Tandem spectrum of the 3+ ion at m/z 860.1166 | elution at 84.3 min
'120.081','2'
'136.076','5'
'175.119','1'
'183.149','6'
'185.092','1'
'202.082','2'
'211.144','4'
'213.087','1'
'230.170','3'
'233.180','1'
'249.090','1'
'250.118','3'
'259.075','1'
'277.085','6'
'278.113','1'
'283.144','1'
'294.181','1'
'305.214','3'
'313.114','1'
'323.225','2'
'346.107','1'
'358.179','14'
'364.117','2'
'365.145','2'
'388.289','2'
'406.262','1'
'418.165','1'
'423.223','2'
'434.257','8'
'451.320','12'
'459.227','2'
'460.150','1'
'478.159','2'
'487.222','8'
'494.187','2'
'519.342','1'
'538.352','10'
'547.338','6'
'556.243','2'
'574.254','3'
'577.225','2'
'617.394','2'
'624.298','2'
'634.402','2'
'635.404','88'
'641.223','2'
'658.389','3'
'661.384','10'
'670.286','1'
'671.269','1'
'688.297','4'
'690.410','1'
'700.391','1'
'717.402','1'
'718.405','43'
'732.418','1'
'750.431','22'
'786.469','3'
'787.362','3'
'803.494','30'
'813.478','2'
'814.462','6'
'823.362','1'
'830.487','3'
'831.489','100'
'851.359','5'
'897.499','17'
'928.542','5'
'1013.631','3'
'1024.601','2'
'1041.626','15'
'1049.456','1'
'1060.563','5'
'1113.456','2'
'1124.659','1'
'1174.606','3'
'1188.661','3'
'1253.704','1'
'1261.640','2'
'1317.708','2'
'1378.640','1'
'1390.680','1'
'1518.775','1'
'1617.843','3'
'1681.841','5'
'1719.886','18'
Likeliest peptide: (tmtpro)-ELNGLPIM(ox)ESNYFDPSK(tmtpro) (near certain)
Mods: a TMTpro tag on the N-terminus, oxidation on M8 and a TMTpro tag on K17
Molecular formula: C103[13C]14H182N22[15N]4O36S
Mass error: -0.1 ppm
Intensity explained: 87%
Bond coverage: 16 of 16
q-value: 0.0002
Source protein: NADH dehydrogenase [ubiquinone] 1 beta subcomplex subunit 11, mitochondrial (Ndufb11, A6JZT7)
Taxon: Rattus norvegicus
Order not fixed by the main ion series: none
Fragment matches:
* 120.081 = imm(F)
* 136.076 = imm(Y)
* 183.149 = int(LP-CO)
* 185.092 = int(PS)
* 202.082 = int(SN)
* 211.144 = int(LP)
* 213.087 = int(DP)
* 249.090 = int(M(ox)E-CO)
* 250.118 = int(NY-CO)
* 259.075 = int(M(ox)E-H2O)
* 277.085 = int(M(ox)E)
* 278.113 = int(NY)
* 305.214 = cleaved tag
* 346.107 = int(M(ox)ES-H2O)
* 358.179 = int(PIM(ox))
* 364.117 = int(M(ox)ES)
* 365.145 = int(SNY)
* 406.262 = a1
* 434.257 = b1
* 451.320 = y1
* 478.159 = int(M(ox)ESN)
* 487.222 = int(PIM(ox)E)
* 494.187 = int(ESNY)
* 519.342 = a2
* 538.352 = y2
* 547.338 = b2
* 574.254 = int(PIM(ox)ES)
* 617.394 = y3-H2O
* 635.404 = y3
* 661.384 = b3
* 688.297 = int(PIM(ox)ESN)
* 690.410 = a4
* 700.391 = b4-H2O
* 718.405 = b4
* 732.418 = y4-H2O
* 750.431 = y4
* 803.494 = a5
* 813.478 = b5-H2O
* 814.462 = b5-NH3
* 831.489 = b5
* 897.499 = y5
* 928.542 = b6
* 1013.631 = a7
* 1024.601 = b7-NH3
* 1041.626 = b7
* 1060.563 = y6
* 1124.659 = b8-CH4SO
* 1174.606 = y7
* 1188.661 = b8
* 1253.704 = b9-CH4SO
* 1261.640 = y8
* 1317.708 = b9
* 1390.680 = y9
* 1518.775 = b11
* 1617.843 = b12-CH4SO
* 1681.841 = b12

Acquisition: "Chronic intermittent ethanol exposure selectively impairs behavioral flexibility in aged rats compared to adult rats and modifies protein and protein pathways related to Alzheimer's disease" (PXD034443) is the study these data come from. The sample material stems from Rattus norvegicus. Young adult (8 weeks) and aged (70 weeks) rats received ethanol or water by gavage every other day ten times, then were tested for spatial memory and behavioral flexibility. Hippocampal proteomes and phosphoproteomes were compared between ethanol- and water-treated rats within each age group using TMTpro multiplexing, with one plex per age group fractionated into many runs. Experimental condition: material: hippocampus; time: young adult (8 weeks old at start); tmt mix: ethanol gavage and water gavage rats; fraction: 24. Enzymatic digestion was performed using trypsin. The mass spectrometer used for acquisition was Q Exactive HF.